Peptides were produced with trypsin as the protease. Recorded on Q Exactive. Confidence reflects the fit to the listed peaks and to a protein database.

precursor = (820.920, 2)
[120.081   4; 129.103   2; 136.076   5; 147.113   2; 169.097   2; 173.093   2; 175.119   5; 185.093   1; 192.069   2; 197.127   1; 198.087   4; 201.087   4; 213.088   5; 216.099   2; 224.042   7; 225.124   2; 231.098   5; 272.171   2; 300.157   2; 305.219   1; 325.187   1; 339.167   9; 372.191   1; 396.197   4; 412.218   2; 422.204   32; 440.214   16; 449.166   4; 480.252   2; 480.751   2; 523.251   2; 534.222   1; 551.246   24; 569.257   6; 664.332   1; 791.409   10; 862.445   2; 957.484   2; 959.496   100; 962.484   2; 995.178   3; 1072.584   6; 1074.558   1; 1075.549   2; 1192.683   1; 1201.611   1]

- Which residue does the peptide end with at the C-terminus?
  It is arginine (R).

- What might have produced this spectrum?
  #1 [Gln->pyro-Glu]-QLNTEIPAPVQYER, probability 0.99

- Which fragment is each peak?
  y1 (175.119), y6 (791.409), y7 (862.445), y8 (959.496), y8++ (480.252), y9 (1072.584), b2 (225.124), b3 (339.167), b4 (440.214), b5 (569.257), b4-H2O (422.204), b5-H2O (551.246), b6-H2O (664.332), a2 (197.127), a4 (412.218), internal PA (169.097), internal NT-H2O (198.087), internal TE-H2O (213.088), internal NT (216.099), internal TE (231.098), internal PVQ (325.187), Y immonium (136.076), y8++ 13C (480.751)

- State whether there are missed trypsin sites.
  The peptide contains none.